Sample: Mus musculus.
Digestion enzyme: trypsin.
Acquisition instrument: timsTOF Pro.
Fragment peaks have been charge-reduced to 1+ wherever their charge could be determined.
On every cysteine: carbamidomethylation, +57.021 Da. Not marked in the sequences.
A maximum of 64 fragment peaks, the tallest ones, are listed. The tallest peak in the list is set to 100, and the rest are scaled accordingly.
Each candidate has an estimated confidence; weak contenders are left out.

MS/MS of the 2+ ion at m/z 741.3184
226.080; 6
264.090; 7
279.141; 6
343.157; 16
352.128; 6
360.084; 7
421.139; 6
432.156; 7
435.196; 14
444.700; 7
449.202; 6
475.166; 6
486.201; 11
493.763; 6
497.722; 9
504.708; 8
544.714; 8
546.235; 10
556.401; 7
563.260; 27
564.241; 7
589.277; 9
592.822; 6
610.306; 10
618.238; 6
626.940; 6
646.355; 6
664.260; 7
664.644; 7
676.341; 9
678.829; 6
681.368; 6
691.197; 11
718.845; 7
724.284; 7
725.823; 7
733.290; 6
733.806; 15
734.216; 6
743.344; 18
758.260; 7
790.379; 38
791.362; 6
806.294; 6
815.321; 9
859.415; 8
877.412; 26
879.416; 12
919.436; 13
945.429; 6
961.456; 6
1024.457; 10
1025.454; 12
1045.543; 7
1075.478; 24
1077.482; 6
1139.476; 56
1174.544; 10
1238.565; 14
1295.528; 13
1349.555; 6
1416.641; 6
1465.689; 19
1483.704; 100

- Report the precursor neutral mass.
  (m/z − 1.00728) × 2 = 1480.622 Da.

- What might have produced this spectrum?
  NEVDM[Oxidation]SNIQEMR - near certain

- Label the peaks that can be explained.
  m/z 226.080: b2-18
m/z 343.157: b3
m/z 435.196: y3
m/z 546.235: y4-17
m/z 563.260: y4
m/z 676.341: y5
m/z 790.379: y6
m/z 806.294: b7
m/z 859.415: y7-18
m/z 877.412: y7
m/z 1024.457: y8
m/z 1025.454: y8 isotope
m/z 1075.478: y9-64
m/z 1139.476: y9
m/z 1174.544: y10-64
m/z 1238.565: y10
m/z 1349.555: y11-18